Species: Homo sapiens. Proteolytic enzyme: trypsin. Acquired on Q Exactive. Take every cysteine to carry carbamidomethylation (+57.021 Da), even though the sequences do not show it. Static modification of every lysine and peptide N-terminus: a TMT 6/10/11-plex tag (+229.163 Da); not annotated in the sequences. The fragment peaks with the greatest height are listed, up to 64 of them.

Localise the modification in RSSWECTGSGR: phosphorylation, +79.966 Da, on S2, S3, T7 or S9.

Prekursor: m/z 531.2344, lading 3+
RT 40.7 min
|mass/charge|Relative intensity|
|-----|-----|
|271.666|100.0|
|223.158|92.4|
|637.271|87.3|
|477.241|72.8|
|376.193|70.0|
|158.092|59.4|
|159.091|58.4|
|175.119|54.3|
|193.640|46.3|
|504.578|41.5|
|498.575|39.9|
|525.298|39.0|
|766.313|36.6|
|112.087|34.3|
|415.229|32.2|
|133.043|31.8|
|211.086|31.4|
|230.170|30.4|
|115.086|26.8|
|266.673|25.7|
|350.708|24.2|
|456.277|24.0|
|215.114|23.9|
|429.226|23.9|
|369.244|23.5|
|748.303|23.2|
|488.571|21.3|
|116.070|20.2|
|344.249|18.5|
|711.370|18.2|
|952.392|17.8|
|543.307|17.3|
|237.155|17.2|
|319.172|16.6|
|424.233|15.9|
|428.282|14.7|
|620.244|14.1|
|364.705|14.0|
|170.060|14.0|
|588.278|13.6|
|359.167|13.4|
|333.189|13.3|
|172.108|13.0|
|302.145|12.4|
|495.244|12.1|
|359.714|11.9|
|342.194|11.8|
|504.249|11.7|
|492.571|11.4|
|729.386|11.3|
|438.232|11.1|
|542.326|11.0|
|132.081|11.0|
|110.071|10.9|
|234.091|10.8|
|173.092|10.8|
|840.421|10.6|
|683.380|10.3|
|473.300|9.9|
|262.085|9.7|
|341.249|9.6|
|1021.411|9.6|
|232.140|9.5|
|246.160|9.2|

Modification site S3, peptide RSS[+79.9663]WECTGSGR. The fragment evidence, b2++ at 237.155 and b2 at 473.300, agrees with S3 but not with S2. Modification at S3 explains y5 at 477.241, y7 at 766.313 and y8 at 952.392; modification at T7 does not. Checked against y4 at 376.193, y5 at 477.241 and y6 at 637.271: S3 fits, no fit for S9.

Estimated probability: 99%
Annotated peaks: 271.666 (b3-H3PO4++), 637.271 (y6), 477.241 (y5), 376.193 (y4), 158.092 (y1-NH3), 159.091 (W immonium), 175.119 (y1), 193.640 (b1++), 498.575 (parent-H3PO4+++), 766.313 (y7), 112.087 (R-NH3 immonium), 133.043 (C(cam) immonium), 230.170 (cleaved tag), 456.277 (b2-NH3), 215.114 (y2-NH3), 429.226 (b5-H3PO4++), 748.303 (y7-H2O), 952.392 (y8), 237.155 (b2++), 319.172 (y3), 620.244 (y6-NH3), 364.705 (b4-H3PO4++), 588.278 (b8-H3PO4++), 359.167 (y4-NH3), 302.145 (y3-NH3), 542.326 (b3-H3PO4), 234.091 (int(CT-CO)), 473.300 (b2), 262.085 (int(CT)), 1021.411 (y9-H3PO4), 232.140 (y2)